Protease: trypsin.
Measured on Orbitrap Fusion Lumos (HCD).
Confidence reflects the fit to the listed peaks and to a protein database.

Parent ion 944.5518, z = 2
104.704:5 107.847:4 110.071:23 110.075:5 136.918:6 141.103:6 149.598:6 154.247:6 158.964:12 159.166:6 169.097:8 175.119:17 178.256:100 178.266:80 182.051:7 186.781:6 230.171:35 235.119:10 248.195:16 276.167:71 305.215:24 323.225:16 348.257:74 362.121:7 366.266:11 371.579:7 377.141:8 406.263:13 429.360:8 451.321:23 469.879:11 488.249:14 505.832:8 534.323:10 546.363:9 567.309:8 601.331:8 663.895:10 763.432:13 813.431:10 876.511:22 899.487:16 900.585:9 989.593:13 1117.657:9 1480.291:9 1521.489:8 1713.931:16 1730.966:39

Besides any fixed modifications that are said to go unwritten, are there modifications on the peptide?
Yes, the peptide bears a TMTpro tag on the N-terminus.

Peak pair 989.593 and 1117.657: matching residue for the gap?
The spacing of 128.064 matches glutamine (Q), whose residue mass is 128.059.

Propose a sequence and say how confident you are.
[TMTpro]-TQTQILQGLIPDTR
Certainty: very likely, 90%

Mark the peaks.
mz,ion
175.119,y1
276.167,y2
305.215,tag ion
406.263,b1
488.249,y4
534.323,b2
601.331,y5
763.432,b4
876.511,b5
899.487,y8
989.593,b6
1117.657,b7

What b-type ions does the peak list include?
b1, b2, b4, b5, b6 and b7.